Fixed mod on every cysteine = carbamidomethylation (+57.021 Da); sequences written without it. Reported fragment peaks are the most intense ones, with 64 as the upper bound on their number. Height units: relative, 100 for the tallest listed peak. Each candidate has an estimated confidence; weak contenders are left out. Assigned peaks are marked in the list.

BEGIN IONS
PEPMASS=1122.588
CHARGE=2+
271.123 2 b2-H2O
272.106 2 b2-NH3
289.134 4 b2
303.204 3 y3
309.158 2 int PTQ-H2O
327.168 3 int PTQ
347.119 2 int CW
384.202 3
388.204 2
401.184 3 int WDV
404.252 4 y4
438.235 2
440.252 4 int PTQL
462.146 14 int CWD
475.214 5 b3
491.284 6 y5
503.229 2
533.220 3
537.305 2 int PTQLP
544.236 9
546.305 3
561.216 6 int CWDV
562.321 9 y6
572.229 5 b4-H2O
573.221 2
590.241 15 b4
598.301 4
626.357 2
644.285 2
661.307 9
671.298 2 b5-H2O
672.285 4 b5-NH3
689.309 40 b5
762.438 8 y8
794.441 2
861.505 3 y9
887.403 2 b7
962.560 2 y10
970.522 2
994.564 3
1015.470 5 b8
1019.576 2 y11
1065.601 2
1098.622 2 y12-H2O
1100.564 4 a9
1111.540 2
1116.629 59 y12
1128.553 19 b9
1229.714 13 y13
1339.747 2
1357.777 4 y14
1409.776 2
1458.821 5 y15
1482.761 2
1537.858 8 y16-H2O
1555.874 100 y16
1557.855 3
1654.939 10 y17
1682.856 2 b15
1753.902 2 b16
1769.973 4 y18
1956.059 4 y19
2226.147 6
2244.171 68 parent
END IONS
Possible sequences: {"KCWDVPTQLPGTVTVASTGVK": "firm"}
Calculated monoisotopic mass: 2243.1620 Da | Matched intensity: 87% | Bonds covered: 16 of 20 | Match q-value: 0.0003 | Protein: Thermophilic serine proteinase (SRIMR7_31970, A0ABY3Z8Z8) | Location: 367-387 | Organism: Streptomyces rimosus | Neutral mass: 2243.161 Da | Residues whose order the peaks leave open: K1-C2, T14-V15, G19-K21

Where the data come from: Species of origin: Streptomyces rimosus subsp. rimosus. Sample details: material: cells. Cleavage enzyme: trypsin. Acquisition instrument: Q Exactive HF. These are deconvoluted peaks, so an ion of higher charge, the precursor included, can appear at its 1+ m/z.